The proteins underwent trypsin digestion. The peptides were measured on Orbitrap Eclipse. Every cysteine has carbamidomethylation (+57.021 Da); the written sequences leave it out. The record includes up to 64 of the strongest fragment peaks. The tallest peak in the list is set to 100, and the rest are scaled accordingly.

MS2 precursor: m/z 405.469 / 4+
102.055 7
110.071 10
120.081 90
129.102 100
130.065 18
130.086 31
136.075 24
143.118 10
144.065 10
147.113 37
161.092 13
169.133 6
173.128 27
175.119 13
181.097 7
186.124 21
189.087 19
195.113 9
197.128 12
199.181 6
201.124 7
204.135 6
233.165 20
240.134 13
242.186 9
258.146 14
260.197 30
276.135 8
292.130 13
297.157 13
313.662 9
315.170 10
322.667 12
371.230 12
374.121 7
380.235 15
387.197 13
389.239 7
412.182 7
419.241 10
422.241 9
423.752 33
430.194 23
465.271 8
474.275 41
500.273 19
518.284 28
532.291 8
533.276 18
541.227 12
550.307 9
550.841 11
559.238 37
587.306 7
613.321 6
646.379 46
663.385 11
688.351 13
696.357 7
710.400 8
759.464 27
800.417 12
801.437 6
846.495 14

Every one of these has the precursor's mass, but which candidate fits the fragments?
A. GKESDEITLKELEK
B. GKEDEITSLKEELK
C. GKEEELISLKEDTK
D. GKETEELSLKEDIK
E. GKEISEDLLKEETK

B, that is, GKEDEITSLKEELK.

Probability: 99%
Fragment matches:
102.055  imm E
129.102  y(1)-18
130.086  y(1)-17
147.113  y(1)
161.092  int TS-28
173.128  int SL-28
186.124  b(2)
189.087  int TS
201.124  int SL
240.134  int KE-18
242.186  y(2)-18
258.146  int KE
260.197  y(2)
297.157  b(3)-18
315.170  b(3)
371.230  y(3)-18
374.121  int EDE
380.235  y(6)^2+
389.239  y(3)
412.182  b(4)-18
423.752  y(7)^2+
430.194  b(4)
465.271  y(8)-18^2+
474.275  y(8)^2+
500.273  y(4)-18
518.284  y(4)
541.227  b(5)-18
559.238  b(5)
646.379  y(5)
759.464  y(6)
846.495  y(7)